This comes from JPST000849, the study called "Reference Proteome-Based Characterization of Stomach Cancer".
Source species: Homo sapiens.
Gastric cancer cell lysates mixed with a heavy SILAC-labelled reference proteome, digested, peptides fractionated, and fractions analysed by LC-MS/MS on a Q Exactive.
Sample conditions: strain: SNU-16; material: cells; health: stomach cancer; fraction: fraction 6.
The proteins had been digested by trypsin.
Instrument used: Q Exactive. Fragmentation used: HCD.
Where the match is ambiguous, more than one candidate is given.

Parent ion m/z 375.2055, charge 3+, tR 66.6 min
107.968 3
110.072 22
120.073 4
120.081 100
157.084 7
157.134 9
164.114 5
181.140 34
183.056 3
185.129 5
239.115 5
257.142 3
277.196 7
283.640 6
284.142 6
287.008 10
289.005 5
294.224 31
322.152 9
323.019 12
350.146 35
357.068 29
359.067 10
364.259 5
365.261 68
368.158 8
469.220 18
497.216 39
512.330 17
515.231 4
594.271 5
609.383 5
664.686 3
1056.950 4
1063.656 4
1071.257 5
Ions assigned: 181.140 y(1)+ +R(+6.02); 294.224 y(2)+ +I; 365.261 y(3)+ +A; 512.330 y(4)+ +F; 609.383 y(5)+ +P; 368.158 b(3)+ +ETH; 515.231 b(4)+ +F; 164.114 y(1)-NH3+; 277.196 y(2)-NH3+; 350.146 b(3)-H2O+; 497.216 b(4)-H2O+; 594.271 b(5)-H2O+; 157.134 int AI-CO; 185.129 int AI; 239.115 int TH; 110.072 H immonium; 120.081 F immonium
Peptide matches:
1) ETHFPFAIR(+6.02): 99%
Modifications: a heavy SILAC label on R9
Formula: C47[13C]6H76N14O13
Precursor error: +2.6 ppm
Species: Homo sapiens
Neutral mass: 1122.595 Da